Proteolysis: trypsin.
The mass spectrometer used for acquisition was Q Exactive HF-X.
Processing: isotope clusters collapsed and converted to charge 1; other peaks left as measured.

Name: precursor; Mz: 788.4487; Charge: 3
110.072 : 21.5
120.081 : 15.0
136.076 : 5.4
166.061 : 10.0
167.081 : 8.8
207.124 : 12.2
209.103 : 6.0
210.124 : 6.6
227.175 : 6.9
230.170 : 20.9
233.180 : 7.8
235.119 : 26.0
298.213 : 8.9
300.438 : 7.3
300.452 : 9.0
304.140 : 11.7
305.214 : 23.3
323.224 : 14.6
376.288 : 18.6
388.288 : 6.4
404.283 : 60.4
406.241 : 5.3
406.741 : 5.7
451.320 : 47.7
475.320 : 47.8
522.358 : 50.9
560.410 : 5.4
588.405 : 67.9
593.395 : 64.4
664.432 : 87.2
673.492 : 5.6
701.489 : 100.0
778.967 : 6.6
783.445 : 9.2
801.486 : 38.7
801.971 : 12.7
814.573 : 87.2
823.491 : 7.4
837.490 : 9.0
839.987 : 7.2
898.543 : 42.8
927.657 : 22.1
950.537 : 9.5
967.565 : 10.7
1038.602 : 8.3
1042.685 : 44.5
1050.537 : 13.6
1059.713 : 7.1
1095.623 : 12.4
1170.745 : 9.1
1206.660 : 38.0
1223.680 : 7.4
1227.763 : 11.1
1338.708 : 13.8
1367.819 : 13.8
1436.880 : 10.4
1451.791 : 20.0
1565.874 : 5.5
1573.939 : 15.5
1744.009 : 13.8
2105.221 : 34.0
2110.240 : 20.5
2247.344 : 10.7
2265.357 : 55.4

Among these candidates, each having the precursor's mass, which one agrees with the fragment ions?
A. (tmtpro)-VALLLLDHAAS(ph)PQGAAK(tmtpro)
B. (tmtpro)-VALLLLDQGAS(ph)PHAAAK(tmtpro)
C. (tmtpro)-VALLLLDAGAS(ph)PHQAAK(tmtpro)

Candidate B.

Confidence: almost certain
Explained peaks:
- y1, 451.320
- y2, 522.358
- y3, 593.395
- y4, 664.432
- y5, 801.486
- y6, 898.543
- b1, 404.283
- b2, 475.320
- b3, 588.405
- b4, 701.489
- b5, 814.573
- b6, 927.657
- b7, 1042.685
- b8, 1170.745
- b9, 1227.763
- y7-H3PO4, 967.565
- y8-H3PO4, 1038.602
- y9-H3PO4, 1095.623
- y10-H3PO4, 1223.680
- y11-H3PO4, 1338.708
- y12-H3PO4, 1451.791
- b11-H3PO4, 1367.819
- b15-H3PO4, 1744.009
- a1, 376.288
- a3, 560.410
- a4, 673.492
- int(PH-CO), 207.124
- int(HA), 209.103
- int(LL), 227.175
- int(PH), 235.119
- int(ALL), 298.213
- imm. H, 110.072
- whole tag, 305.214